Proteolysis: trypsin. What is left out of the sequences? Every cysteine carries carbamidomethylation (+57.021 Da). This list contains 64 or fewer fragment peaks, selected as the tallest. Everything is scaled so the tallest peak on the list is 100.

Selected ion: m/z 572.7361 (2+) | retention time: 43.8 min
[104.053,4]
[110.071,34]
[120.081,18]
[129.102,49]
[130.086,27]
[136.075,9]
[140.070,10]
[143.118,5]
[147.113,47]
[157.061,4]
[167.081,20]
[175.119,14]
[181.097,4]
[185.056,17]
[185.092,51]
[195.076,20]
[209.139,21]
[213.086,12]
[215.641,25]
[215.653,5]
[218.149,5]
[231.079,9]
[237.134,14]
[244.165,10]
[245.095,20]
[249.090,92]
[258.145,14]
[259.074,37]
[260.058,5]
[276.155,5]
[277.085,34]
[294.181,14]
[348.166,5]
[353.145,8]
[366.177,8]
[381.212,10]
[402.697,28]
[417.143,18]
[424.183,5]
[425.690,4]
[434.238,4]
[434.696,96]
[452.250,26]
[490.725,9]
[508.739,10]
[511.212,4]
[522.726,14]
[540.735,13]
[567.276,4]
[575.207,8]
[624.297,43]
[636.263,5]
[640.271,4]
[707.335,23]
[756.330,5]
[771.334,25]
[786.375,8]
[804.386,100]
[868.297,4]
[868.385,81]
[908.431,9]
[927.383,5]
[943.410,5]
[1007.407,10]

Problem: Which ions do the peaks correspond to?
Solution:
y1+: 147.113
y2+: 294.181
y3+: 381.212
y4+: 452.250
y5+: 567.276
y6+: 624.297
y7+: 771.334
y8+: 868.385
y8++: 434.696
b2+: 277.085
y1-H2O+: 129.102
y1-NH3+: 130.086
y4-H2O+: 434.238
y7-CH4SO+: 707.335
y8-CH4SO+: 804.386
y8-CH4SO++: 402.697
y8-H2O++: 425.690
b2-CH4SO+: 213.086
b2-H2O+: 259.074
a2+: 249.090
parent-CH4SO++: 540.735
internal PM(+15.99): 245.095
internal PM(+15.99)GD: 417.143
Imm-M: 104.053
Imm-F: 120.081

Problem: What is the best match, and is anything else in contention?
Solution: M(+15.99)EPM(+15.99)GDASFK - confident, 99%